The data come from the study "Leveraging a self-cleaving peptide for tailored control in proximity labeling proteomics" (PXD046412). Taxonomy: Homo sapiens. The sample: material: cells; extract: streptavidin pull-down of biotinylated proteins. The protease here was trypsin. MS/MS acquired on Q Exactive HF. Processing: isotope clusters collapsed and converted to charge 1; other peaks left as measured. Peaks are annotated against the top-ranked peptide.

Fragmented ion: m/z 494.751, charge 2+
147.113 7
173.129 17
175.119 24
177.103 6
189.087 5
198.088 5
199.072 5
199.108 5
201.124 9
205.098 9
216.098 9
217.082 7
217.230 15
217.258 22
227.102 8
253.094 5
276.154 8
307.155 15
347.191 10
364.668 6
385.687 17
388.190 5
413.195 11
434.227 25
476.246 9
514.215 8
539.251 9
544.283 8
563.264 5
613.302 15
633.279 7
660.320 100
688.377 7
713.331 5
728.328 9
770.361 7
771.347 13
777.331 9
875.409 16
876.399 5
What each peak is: y1 = 147.113, a2 = 173.129, ES-CO internal = 189.087, SQ-H2O internal = 198.088, ES-H2O internal = 199.072, PE-CO internal = 199.108, b2 = 201.124, SQ internal = 216.098, ES internal = 217.082, PE internal = 227.102, y2 = 276.154, y3 = 347.191, y7-H2O²⁺ = 385.687, y4 = 434.227, PESAE internal = 514.215, y5 = 563.264, y6 = 660.320, y7-H2O = 770.361, y7-NH3 = 771.347, y8 = 875.409
Suggested sequence: LSQPESAEK (99%)
Modifications: none; Chemical formula: C41H69N11O17; Theoretical neutral mass: 987.4873 Da; Intensity explained: 59%; Taxon: Homo sapiens; Observed mass: 987.487 Da; Residues the ladder does not order: none